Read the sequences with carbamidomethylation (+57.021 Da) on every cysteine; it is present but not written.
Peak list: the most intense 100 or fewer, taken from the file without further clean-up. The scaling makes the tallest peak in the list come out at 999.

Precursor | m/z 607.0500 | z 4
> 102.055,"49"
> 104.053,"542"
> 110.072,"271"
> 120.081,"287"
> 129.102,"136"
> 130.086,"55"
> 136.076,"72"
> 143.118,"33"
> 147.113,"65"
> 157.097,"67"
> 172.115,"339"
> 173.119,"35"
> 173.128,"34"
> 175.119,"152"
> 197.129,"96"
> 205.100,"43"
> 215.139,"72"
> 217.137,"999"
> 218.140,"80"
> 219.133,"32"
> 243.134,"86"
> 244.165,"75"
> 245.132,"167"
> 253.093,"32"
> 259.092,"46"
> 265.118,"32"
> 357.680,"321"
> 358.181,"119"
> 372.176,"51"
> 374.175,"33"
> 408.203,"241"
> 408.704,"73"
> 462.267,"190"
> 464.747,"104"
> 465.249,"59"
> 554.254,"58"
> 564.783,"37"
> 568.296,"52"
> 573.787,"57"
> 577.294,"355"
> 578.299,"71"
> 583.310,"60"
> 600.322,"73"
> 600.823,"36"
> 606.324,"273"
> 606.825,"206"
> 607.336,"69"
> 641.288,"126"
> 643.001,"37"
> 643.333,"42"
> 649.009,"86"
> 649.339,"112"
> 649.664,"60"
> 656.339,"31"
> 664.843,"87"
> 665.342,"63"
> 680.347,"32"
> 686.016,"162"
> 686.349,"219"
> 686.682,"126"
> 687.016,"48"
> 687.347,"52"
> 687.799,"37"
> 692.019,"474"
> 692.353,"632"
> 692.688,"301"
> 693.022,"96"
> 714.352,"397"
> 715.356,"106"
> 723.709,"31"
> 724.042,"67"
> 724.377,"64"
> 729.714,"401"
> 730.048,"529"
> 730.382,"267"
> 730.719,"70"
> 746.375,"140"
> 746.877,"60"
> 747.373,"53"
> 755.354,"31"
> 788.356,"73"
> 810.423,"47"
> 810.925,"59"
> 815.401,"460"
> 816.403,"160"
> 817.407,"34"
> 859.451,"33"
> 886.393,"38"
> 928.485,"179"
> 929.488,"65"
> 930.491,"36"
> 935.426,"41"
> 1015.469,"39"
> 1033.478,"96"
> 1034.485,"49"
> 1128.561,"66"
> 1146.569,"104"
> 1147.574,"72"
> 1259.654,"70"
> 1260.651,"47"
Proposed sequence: [Carbamyl]-MLEEIM[Oxidation]KYEASILTHDSSIR
Certainty: more likely than not
Close rivals: [Carbamyl]-M[Oxidation]LEEIMKYEASILTHDSSIR (less likely)
Taxon: Homo sapiens
Precursor neutral mass: 2424.171 Da
Annotation (top candidate):
y1 175.119
y4 462.267
y5 577.294
y6 714.352
y6^2+ 357.680
y7 815.401
y7^2+ 408.203
y8 928.485
y8^2+ 464.747
y11^2+ 600.322
y12^2+ 664.843
y13^2+ 746.375
y14^2+ 810.423
internal LT-H2O 197.129
internal LT 215.139
internal LE 243.134
internal HD 253.093
internal EE 259.092
internal LEE 372.176
imm. E 102.055
imm. M 104.053
imm. H 110.072
imm. Y 136.076
y6^2+ 13C 358.181
y7^2+ 13C 408.704
y8^2+ 13C 465.249
y5 13C 578.299
y11^2+ 13C 600.823
y12^2+ 13C 665.342
y6 13C 715.356
y13^2+ 13C 746.877
y13^2+ 13C2 747.373
y14^2+ 13C 810.925
y7 13C 816.403
y7 13C2 817.407
y8 13C 929.488
y8 13C2 930.491

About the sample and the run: The sample was sourced from Homo sapiens. Conditions of this sample: material: blood plasma; clinical group: obesity; extract: undepleted plasma digest. Protease for the digest: trypsin. The method of fragmentation was HCD.